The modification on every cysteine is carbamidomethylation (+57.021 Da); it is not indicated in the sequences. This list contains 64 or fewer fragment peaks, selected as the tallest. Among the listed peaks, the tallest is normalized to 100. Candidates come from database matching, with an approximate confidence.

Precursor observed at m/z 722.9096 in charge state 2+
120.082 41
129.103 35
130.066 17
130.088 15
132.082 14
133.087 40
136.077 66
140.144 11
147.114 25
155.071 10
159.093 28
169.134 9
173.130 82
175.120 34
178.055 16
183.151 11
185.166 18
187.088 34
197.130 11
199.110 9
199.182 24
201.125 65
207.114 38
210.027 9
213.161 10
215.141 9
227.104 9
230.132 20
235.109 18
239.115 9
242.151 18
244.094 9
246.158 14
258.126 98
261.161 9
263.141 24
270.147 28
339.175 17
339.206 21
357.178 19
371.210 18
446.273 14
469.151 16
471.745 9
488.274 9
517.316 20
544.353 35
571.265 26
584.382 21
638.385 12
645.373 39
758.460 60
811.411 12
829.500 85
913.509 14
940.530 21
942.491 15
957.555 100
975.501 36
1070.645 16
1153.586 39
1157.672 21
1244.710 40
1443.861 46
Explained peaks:
y1 175.120
y2 246.158
y4 446.273
y5 517.316
y6 645.373
y7 758.460
y8 829.500
y9 957.555
y10 1070.645
y11 1157.672
y12 1244.710
b2 201.125
b5 488.274
y9-NH3 940.530
b3-H2O 270.147
b4-H2O 357.178
a2 173.130
Matches: {"SLSSLQALQATVAR": 0.99}
Monoisotopic mass: 1443.8045 Da | Precursor mass error: +0.1 ppm | Explained intensity: 39% | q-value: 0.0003 | Taxon: Homo sapiens | Observed mass: 1443.805 Da | Order not shown by the fragments: S1-L2, T11-V12

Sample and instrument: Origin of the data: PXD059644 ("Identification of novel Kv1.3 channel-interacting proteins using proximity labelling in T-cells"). Species of origin: Homo sapiens. Conditions of this sample: strain: Jurkat clone E6-1; material: cells; medium: RPMI-1640 with 10% FBS. Proteins were subjected to digestion with trypsin. Run on Q Exactive. Note that fragments of known charge are reported as if singly charged.